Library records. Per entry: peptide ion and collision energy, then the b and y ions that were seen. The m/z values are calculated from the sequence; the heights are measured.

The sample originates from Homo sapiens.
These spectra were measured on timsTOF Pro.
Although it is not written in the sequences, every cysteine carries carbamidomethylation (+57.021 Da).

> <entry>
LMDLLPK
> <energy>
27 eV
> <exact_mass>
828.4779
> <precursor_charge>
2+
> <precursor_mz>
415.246
m/z  INTENSITY  ion
357.250  999  y3
585.361  827  y5
716.401  820  y6
244.166  785  y2
360.159  455  b3
470.334  386  y4
473.243  365  b4

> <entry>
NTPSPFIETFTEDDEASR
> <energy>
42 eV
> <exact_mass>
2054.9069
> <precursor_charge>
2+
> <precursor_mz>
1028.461
m/z  INTENSITY  ion
692.285  999  y6
757.388  530  b7
577.258  518  y5
644.304  505  b6
886.430  421  b8
1299.534  349  y11
922.375  325  y8
497.235  319  b5
1069.443  126  y9

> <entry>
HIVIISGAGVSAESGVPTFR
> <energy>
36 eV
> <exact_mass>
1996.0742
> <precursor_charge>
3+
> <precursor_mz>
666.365
m/z  INTENSITY  ion
517.803  999  b11(2+)
396.242  923  b8(2+)
892.452  853  y8
676.378  825  y6
720.440  749  b7
848.499  721  b9
763.410  715  y7
663.419  618  b6
463.303  611  b4
423.235  597  y3
520.288  590  y4
1050.521  562  y10
963.489  555  y9
791.477  541  b8
350.219  534  b3
576.387  298  b5
619.356  291  y5
947.567  270  b10

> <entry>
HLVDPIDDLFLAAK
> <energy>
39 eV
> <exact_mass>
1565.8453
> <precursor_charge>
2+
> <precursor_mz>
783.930
m/z  INTENSITY  ion
1316.710  999  y12
1102.614  826  y10
662.424  771  y6
251.150  739  b2
1217.641  692  y11
1005.562  574  y9
289.187  511  y3
905.436  472  b8
790.409  464  b7
402.271  448  y4
465.246  440  b4
549.340  401  y5
777.451  370  y7
1165.589  330  b10